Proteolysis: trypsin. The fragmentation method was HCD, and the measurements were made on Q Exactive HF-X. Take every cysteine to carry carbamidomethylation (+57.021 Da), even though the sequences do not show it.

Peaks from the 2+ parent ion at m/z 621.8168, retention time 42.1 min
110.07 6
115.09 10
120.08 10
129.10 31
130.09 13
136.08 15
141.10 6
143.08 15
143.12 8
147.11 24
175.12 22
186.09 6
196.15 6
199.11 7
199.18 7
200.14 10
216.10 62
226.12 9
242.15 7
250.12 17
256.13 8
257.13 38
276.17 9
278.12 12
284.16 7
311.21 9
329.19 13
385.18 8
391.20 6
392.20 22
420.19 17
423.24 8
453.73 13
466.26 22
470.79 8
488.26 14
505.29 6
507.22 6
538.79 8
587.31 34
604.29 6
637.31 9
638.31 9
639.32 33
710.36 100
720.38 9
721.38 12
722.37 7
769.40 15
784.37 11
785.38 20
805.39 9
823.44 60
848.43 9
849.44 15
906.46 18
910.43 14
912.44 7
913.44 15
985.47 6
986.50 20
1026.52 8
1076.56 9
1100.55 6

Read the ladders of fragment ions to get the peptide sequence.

The precursor at m/z 621.8168, charge 2+, has a neutral mass of 1241.619 Da.

y series | from C-terminus | start H2O + H+ (19.018):
y1 175.12: +156.10 = R
y3 423.24: +248.12 = tentatively F + T, order unknown
y5 639.32: +216.08 = tentatively D + T, or E + S, order unknown
y6 710.36: +71.04 = A
y7 823.44: +113.08 = L/I
y8 986.50: +163.06 = Y
y9 1100.55: +114.05 = N
MH+ exceeds the last y ion by 142.08, corresponding to perhaps A + A

b fragments, read from the N-terminus, starting with one proton (1.007):
b2 143.08: +142.07 = perhaps A + A
b3 257.13: +114.05 = N
b4 420.19: +163.06 = Y

The steps fix (142.07 Da)NYLA(216.08 Da)(248.12 Da)R, where a mass stands for residues that they leave open. Any L could be I.

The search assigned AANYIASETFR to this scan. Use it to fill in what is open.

- AA: calculated 142.074, observed 142.07
- SE: calculated 216.075, observed 216.08
- TF: calculated 248.116, observed 248.12
Total: 1241.604 Da calculated, 1241.619 Da from the precursor.

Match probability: 99%
Annotation:
* 175.12 = y1
* 423.24 = y3
* 639.32 = y5
* 710.36 = y6
* 823.44 = y7
* 986.50 = y8
* 1100.55 = y9
* 143.08 = b2
* 257.13 = b3
* 420.19 = b4
* 115.09 = a2
* 392.20 = a4
* 391.20 = NYI internal
* 120.08 = imm. F
* 136.08 = imm. Y